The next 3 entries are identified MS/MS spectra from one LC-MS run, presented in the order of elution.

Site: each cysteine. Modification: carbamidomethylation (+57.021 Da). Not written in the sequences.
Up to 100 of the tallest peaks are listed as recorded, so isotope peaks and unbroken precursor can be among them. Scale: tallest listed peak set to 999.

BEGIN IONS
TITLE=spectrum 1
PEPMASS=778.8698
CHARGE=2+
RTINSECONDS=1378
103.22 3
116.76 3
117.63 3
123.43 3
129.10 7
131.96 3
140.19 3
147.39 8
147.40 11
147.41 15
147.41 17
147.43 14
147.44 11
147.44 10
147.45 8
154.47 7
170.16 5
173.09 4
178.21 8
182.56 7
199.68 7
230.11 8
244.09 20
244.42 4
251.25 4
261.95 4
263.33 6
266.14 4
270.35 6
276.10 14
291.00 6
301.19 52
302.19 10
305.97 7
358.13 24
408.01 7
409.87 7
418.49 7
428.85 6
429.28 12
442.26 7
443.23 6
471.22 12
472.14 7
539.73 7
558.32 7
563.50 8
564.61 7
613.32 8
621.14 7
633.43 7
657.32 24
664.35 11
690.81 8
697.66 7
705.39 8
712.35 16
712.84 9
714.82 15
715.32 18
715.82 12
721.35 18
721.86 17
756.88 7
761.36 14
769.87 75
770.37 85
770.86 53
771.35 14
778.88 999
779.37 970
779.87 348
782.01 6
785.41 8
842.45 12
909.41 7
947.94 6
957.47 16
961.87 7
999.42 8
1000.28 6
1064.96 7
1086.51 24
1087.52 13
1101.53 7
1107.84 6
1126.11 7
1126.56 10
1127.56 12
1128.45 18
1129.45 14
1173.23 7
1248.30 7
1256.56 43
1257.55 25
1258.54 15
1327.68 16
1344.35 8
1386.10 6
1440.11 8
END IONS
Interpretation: DQNIEDHFEKPGK
Reliability: 0.99
Modifications: none | Formula: C67H101N19O24 | Mass error: -1.1 ppm | Precursor neutral mass: 1555.725 Da
Identified fragments: 129.10 = y1-H2O, 244.09 = b2, 301.19 = y3, 302.19 = y3 isotope, 358.13 = b3, 429.28 = y4, 443.23 = a4, 471.22 = b4, 558.32 = y5, 657.32 = y11++, 705.39 = y6, 712.35 = y12-H2O++, 712.84 = y12-H2O++ isotope, 721.35 = y12++, 721.86 = y12++ isotope, 769.87 = precursor-H2O++, 770.37 = precursor-NH3++, 842.45 = y7, 957.47 = y8, 999.42 = b8, 1086.51 = y9, 1087.52 = y9 isotope, 1128.45 = b9, 1129.45 = b9 isotope, 1256.56 = b10

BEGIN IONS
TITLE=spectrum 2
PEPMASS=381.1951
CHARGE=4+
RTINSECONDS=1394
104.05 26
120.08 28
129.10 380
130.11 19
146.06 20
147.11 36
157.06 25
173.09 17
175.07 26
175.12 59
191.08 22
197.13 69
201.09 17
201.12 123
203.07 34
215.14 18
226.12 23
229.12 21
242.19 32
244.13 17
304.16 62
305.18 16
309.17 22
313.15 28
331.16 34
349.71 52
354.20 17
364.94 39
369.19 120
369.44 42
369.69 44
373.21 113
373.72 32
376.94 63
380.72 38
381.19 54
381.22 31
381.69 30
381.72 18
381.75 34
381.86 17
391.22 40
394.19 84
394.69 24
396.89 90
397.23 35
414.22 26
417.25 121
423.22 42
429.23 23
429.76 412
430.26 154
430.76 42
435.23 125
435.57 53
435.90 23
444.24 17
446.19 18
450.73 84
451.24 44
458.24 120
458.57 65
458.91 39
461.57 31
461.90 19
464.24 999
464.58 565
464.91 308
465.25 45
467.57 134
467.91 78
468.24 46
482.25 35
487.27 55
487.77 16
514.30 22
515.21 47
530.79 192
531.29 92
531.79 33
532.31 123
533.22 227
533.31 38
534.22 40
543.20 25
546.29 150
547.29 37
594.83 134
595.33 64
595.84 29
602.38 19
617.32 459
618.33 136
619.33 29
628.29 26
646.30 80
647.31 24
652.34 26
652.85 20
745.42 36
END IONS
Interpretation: MSDKSDLKAELER
Reliability: 0.99
Modifications: none | Formula: C62H108N18O24S | Mass error: +0.5 ppm | Precursor neutral mass: 1520.751 Da
Identified fragments: 104.05 = immonium M, 173.09 = int AE-CO, 175.07 = int SD-CO, 175.12 = y1, 191.08 = a2, 201.09 = int AE, 201.12 = int DL-CO, 203.07 = int SD, 229.12 = int DL, 242.19 = int LK, 244.13 = int DK, 304.16 = y2, 309.17 = y5++, 313.15 = int SDK-H2O, 331.16 = int SDK, 354.20 = y9+++, 373.21 = y6++, 373.72 = y6++ isotope, 376.94 = precursor-NH3++++, 381.19 = precursor++++, 396.89 = y10+++, 397.23 = y10+++ isotope, 417.25 = y3, 429.76 = y7++, 430.26 = y7++ isotope, 430.76 = y7++ 2nd isotope, 435.23 = y11+++, 435.57 = y11+++ isotope, 435.90 = y11+++ 2nd isotope, 444.24 = int KSDL, 446.19 = int DKSD, 464.24 = y12+++, 464.58 = y12+++ isotope, 464.91 = y12+++ 2nd isotope, 465.25 = y12+++ 3rd isotope, 487.27 = y8++, 487.77 = y8++ isotope, 530.79 = y9++, 531.29 = y9++ isotope, 531.79 = y9++ 2nd isotope, 546.29 = y4, 547.29 = y4 isotope, 594.83 = y10++, 595.33 = y10++ isotope, 595.84 = y10++ 2nd isotope, 617.32 = y5, 618.33 = y5 isotope, 619.33 = y5 2nd isotope, 652.34 = y11++, 652.85 = y11++ isotope, 745.42 = y6

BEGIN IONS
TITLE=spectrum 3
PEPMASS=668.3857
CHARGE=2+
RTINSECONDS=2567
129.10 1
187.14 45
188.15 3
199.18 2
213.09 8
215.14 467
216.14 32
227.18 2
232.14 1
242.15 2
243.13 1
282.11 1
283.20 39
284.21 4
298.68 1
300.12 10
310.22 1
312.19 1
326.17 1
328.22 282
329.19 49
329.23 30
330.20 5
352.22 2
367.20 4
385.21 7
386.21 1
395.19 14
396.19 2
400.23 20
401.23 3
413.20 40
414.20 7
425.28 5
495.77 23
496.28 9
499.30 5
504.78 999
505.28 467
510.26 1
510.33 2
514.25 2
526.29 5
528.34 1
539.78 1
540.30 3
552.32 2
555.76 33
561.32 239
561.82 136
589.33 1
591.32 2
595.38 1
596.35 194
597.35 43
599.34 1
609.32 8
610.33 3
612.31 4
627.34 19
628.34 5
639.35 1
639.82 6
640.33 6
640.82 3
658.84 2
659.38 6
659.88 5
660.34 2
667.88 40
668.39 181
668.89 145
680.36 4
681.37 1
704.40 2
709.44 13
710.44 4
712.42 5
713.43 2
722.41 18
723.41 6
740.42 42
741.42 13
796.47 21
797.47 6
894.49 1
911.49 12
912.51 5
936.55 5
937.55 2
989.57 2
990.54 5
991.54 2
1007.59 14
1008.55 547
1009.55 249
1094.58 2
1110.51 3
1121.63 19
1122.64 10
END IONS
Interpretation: TLIPDSLPVAPGR
Reliability: 0.99
Modifications: none | Formula: C60H102N16O18 | Mass error: +0.8 ppm | Precursor neutral mass: 1334.757 Da
Identified fragments: 187.14 = a2, 188.15 = a2 isotope, 199.18 = int LI-CO, 213.09 = int PD, 215.14 = b2, 216.14 = b2 isotope, 227.18 = int LI, 232.14 = y2, 282.11 = int PDS-H2O, 298.68 = y6++, 300.12 = int PDS, 310.22 = b3-H2O, 326.17 = int IPD, 328.22 = b3, 329.19 = y3, 329.23 = b3 isotope, 330.20 = y3 isotope, 400.23 = y4, 401.23 = y4 isotope, 413.20 = int IPDS, 414.20 = int IPDS isotope, 425.28 = b4, 495.77 = y10-H2O++, 496.28 = y10-H2O++ isotope, 499.30 = y5, 504.78 = y10++, 505.28 = y10++ isotope, 510.26 = int PDSLP, 540.30 = b5, 561.32 = y11++, 561.82 = y11++ isotope, 596.35 = y6, 597.35 = y6 isotope, 599.34 = a6, 609.32 = b6-H2O, 610.33 = b6-H2O isotope, 627.34 = b6, 628.34 = b6 isotope, 659.38 = precursor-H2O++, 659.88 = precursor-H2O++ isotope, 668.39 = precursor++, 668.89 = precursor++ isotope, 709.44 = y7, 710.44 = y7 isotope, 712.42 = a7, 713.43 = a7 isotope, 722.41 = b7-H2O, 723.41 = b7-H2O isotope, 740.42 = b7, 741.42 = b7 isotope, 796.47 = y8, 797.47 = y8 isotope, 911.49 = y9, 936.55 = b9, 937.55 = b9 isotope, 989.57 = b10-H2O, 990.54 = y10-H2O, 991.54 = y10-H2O isotope, 1008.55 = y10, 1009.55 = y10 isotope, 1121.63 = y11, 1122.64 = y11 isotope

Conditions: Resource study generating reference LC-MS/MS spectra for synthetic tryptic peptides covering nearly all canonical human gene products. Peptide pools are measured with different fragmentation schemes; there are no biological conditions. Fragmentation method: HCD. These are synthetic peptides, not a digest.